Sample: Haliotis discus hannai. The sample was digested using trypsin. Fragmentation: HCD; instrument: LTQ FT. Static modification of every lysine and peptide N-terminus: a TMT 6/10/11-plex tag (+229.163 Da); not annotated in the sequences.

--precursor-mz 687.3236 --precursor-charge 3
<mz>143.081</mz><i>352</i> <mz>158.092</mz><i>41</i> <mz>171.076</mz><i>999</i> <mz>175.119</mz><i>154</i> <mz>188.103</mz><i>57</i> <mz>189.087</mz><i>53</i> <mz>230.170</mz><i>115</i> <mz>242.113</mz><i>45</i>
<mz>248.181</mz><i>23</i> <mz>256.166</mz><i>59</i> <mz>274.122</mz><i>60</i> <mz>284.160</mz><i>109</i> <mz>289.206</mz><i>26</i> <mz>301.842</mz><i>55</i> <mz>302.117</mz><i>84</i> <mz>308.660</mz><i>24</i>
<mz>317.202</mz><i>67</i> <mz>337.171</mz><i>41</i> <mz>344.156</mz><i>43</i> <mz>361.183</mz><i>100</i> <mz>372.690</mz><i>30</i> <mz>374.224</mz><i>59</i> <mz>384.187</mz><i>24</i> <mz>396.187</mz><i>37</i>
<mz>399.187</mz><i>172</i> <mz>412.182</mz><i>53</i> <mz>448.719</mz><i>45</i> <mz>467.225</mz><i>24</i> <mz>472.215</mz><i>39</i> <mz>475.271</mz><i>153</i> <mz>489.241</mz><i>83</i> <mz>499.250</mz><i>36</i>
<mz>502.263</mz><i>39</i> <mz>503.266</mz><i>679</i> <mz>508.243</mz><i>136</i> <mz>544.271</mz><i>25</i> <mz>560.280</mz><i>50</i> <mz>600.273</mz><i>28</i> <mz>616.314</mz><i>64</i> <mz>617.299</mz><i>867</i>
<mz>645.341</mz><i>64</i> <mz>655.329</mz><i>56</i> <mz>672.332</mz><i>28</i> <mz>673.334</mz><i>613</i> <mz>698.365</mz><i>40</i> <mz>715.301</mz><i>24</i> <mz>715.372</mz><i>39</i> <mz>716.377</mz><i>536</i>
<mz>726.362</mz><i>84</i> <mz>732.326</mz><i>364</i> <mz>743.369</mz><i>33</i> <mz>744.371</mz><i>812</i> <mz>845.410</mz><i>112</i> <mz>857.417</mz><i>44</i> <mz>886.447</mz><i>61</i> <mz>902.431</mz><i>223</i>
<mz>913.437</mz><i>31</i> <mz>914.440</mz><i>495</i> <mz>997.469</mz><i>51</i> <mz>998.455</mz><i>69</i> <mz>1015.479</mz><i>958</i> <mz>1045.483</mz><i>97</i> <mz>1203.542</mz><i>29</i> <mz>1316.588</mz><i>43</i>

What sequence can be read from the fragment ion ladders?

Taking the precursor at m/z 687.3236 with its charge of 3+, we get a neutral mass of 2058.949 Da.

y ions read from the C-terminal end; the starting point is water plus a proton (19.018):
y1 175.119: +156.101 = R
y 361.183: +186.064 = tentatively W, or A + D, or E + G, order unknown
y 489.241: +128.058 = Q
y 560.280: +71.039 = A
y 617.299: +57.019 = G
y 732.326: +115.027 = D
y 845.410: +113.084 = L/I
y 902.431: +57.021 = G
y 1015.479: +113.048 = P(+15.99)
y 1203.542: +188.063 = tentatively G + M, or S + T, order unknown
y 1316.588: +113.046 = P(+15.99)
From the final y ion to the full peptide (MH+): 743.37 = a stretch that the mass alone does not identify

b series (read from the N-terminus; start 1.007, a proton):
b1 317.202: +316.195 = S with the terminal +229.16
b2 374.224: +57.022 = G
b3 503.266: +129.042 = E
b4 616.314: +113.048 = P(+15.99)
b5 673.334: +57.020 = G
b6 744.371: +71.037 = A
b7 857.417: +113.046 = P(+15.99)
b8 914.440: +57.023 = G
b9 1045.483: +131.043 = M

Putting the steps together: SGEP(ox)GAP(ox)GMP(ox)GLDGAQ[gap 186.064]R. This is not a full sequence. Read L as L or I.

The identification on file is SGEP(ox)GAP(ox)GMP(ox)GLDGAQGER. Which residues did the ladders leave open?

186.064: GE, 186.064 by calculation
Its calculated mass is 2058.948 Da, and the precursor gives 2058.949.

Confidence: strong, 90%
Interpreted peaks: 143.081 (int(P(ox)G-CO)), 158.092 (y1-NH3), 171.076 (int(P(ox)G)), 175.119 (y1), 230.170 (intact tag), 242.113 (int(P(ox)GA)), 284.160 (int(P(ox)GL)), 289.206 (a1), 302.117 (int(P(ox)GM)), 317.202 (b1), 344.156 (y3-NH3), 361.183 (y3), 374.224 (b2), 399.187 (int(P(ox)GLD)), 412.182 (int(P(ox)GAP(ox)G)), 472.215 (y4-NH3), 475.271 (a3), 489.241 (y4), 503.266 (b3), 508.243 (y10 2+), 560.280 (y5), 600.273 (y6-NH3), 616.314 (b4), 617.299 (y6), 645.341 (a5), 655.329 (b5-H2O), 673.334 (b5), 715.301 (y7-NH3), 716.377 (a6), 726.362 (b6-H2O), 732.326 (y7), 744.371 (b6), 845.410 (y8), 857.417 (b7), 886.447 (a8), 902.431 (y9), 914.440 (b8), 997.469 (y10-H2O), 998.455 (y10-NH3), 1015.479 (y10), 1045.483 (b9), 1203.542 (y12), 1316.588 (y13)